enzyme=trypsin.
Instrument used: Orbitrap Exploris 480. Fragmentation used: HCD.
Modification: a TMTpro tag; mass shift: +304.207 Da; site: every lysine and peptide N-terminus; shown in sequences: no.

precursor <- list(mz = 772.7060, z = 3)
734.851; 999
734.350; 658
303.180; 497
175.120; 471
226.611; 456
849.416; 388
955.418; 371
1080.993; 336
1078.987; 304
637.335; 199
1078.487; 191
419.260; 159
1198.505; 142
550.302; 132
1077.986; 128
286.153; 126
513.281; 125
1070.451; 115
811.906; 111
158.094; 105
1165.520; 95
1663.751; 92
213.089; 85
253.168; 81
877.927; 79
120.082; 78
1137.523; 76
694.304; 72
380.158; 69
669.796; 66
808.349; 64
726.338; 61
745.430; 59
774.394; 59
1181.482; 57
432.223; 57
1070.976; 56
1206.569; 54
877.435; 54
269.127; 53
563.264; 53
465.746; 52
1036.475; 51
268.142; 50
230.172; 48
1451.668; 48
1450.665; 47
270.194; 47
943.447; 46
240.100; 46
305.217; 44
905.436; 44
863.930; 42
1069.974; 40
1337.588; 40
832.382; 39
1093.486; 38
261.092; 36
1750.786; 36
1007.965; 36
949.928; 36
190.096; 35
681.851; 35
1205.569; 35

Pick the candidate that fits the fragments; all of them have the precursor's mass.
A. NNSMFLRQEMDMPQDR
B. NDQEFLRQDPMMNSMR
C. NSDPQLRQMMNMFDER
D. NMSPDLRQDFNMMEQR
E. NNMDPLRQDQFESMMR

D - NMSPDLRQDFNMMEQR.

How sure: confident, 99%
Peak labels: 734.851 y11²⁺ 13C | 734.350 y11²⁺ | 303.180 y2 | 175.120 y1 | 849.416 b5 | 955.418 y7 | 637.335 b3 | 419.260 b1 | 1198.505 y9 | 550.302 b2 | 286.153 y2-NH3 | 513.281 internal DLRQ | 1070.451 y8 | 811.906 b11²⁺ | 158.094 y1-NH3 | 213.089 internal PD | 120.082 F immonium | 694.304 y5 | 808.349 y6 | 1181.482 y9-NH3 | 432.223 y3 | 563.264 y4 | 1451.668 y11-NH3 13C | 1450.665 y11-NH3 | 270.194 internal LR | 305.217 whole tag | 1337.588 y10-NH3 | 832.382 b5-NH3 | 261.092 internal ME